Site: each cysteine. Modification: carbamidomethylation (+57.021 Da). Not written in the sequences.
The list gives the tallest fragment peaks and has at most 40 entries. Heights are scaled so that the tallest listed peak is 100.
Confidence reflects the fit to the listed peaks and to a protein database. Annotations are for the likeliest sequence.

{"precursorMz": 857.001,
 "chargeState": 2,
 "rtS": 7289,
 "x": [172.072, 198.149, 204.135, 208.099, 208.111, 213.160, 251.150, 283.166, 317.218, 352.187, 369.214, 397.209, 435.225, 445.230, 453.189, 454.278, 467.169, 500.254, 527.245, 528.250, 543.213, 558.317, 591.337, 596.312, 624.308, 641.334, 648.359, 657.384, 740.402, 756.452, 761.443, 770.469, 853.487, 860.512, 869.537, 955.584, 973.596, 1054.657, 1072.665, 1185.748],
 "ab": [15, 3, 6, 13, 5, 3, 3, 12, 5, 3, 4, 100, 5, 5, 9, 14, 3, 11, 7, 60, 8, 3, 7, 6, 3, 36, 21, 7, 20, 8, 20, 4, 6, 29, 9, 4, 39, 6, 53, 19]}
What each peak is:
y2 +GK	204.135
y3 +L	317.218
y4 +H	454.278
y5 +H	591.337
y6 +G	648.359
y7 +L	761.443
y8 +V	860.512
y9 +I	973.596
y10 +V	1072.665
y11 +I	1185.748
b5	528.250
b6 +I	641.334
b7 +V	740.402
b8 +I	853.487
b6-NH3	624.308
a5	500.254
IV internal	213.160
HL internal	251.150
LGHH internal	445.230
Peptide call: LLGN(-17.03)M(+15.99)IVIVLGHHLGK
Reliability: medium, 70%

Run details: The origin of the sample is Mus musculus. The sample: material: cerebrospinal fluid. Digest: trypsin. Measured on Q Exactive HF (HCD).